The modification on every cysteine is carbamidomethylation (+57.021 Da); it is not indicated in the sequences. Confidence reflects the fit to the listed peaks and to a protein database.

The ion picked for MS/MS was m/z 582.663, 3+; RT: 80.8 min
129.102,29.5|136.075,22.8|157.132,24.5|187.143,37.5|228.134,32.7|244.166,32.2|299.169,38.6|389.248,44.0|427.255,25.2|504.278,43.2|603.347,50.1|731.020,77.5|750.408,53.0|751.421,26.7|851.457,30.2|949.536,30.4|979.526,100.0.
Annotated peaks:
389.248 y2
504.278 y3
603.347 y4
750.408 y5
851.457 y6
979.526 y8
228.134 b2
299.169 b3
129.102 y1-H2O
751.421 y13-NH3++
427.255 int ALEL
Possible identities:
  INALELLGATFVDK[GG]K	98%
Calculated monoisotopic mass: 1744.9723 Da
Cleavages seen: 8 of 14
From protein: Protein fem-1 homolog C (Fem1c, Q8CEF1)
Residues: 245-259
Organism: Mus musculus

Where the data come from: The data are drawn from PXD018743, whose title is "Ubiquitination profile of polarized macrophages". The material is from Mus musculus. Experimental condition: material: macrophages; treatment: vehicle (PBS); extract: K-ε-GG ubiquitin remnant peptide enrichment. The digesting enzyme was trypsin. Acquisition: HCD on Q Exactive.